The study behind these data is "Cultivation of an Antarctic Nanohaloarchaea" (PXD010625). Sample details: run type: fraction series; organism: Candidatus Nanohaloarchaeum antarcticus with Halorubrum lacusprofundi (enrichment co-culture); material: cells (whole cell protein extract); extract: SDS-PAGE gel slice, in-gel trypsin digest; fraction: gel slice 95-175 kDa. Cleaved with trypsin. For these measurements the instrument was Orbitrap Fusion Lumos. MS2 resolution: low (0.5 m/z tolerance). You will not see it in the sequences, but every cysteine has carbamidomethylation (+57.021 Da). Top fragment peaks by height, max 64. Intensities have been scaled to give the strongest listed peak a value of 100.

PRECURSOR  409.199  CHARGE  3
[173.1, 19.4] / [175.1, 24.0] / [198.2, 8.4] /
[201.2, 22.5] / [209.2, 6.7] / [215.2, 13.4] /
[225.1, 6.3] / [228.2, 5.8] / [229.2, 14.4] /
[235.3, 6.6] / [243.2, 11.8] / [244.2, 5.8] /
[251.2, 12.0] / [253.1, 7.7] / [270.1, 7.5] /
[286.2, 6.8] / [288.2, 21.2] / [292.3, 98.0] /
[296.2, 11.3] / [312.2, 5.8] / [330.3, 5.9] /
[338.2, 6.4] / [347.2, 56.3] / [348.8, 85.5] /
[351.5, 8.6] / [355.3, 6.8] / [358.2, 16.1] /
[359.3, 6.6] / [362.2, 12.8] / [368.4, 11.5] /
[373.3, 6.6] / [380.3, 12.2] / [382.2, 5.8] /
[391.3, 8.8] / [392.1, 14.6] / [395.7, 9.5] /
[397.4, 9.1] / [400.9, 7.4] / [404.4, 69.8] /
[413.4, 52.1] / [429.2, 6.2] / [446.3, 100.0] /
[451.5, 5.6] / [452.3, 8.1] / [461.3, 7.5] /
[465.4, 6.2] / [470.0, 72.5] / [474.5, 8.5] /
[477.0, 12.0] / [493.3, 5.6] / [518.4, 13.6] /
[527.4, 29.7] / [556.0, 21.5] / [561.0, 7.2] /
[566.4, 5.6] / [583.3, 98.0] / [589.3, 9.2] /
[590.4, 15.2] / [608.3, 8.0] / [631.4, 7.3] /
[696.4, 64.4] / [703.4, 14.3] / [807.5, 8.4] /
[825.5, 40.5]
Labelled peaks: 173.1 (b2), 175.1 (y1), 270.1 (b3-H2O), 288.2 (b3), 292.3 (y5^2), 330.3 (y3-NH3), 347.2 (y3), 348.8 (y6^2), 404.4 (y7-H2O^2), 413.4 (y7^2), 429.2 (y4-NH3), 446.3 (y4), 470.0 (y8^2), 518.4 (y9-H2O^2), 527.4 (y9^2), 556.0 (y10^2), 583.3 (y5), 696.4 (y6), 825.5 (y7)
Putative peptide: DGDLELHVGDR (very strong, 99%)
Modifications: none
Chemical formula: C50H80N16O20
Calculated mass: 1224.5735 Da
Share of listed intensity explained: 68%
Backbone bonds with an ion: 9 of 10
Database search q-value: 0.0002
Order taken from the database: G9-D10